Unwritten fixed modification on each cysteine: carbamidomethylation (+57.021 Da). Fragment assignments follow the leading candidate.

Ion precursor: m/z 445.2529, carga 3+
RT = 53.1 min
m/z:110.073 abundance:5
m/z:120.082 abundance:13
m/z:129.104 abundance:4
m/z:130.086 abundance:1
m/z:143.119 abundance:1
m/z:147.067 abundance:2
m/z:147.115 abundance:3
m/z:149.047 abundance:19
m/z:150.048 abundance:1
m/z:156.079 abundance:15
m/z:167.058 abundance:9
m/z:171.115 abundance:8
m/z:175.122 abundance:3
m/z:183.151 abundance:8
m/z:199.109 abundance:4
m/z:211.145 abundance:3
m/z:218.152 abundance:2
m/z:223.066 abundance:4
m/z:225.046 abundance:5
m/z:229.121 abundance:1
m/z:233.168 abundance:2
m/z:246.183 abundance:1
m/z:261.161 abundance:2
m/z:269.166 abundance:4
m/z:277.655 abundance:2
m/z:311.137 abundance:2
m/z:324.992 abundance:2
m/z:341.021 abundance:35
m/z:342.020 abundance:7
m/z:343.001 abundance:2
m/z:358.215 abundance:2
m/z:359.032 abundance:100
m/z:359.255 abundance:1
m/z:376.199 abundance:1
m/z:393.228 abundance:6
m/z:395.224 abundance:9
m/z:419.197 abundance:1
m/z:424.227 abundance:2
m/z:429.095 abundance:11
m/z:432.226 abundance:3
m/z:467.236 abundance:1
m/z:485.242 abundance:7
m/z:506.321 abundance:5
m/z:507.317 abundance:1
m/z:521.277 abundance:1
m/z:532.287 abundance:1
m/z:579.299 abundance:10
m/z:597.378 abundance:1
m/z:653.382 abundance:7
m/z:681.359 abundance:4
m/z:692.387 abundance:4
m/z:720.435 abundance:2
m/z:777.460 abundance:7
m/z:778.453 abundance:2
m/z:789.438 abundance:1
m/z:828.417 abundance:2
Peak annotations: 120.082: imm. F, 175.122: y1, 376.199: y3-17, 393.228: y3, 467.236: b5-18, 485.242: b5, 506.321: y4, 653.382: y5, 681.359: b7, 828.417: b8
Putative peptide: KPDGSPVFIAFR
Assignment confidence: fair, 65%
Runners-up: none

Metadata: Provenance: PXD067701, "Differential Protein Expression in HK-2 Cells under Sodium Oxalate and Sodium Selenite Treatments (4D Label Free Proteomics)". The material is from Homo sapiens. Recorded for this sample: strain: HK-2; material: cells; treatment: sodium oxalate. Protein digestion was performed with trypsin. Recorded with HCD fragmentation (instrument: Q Exactive).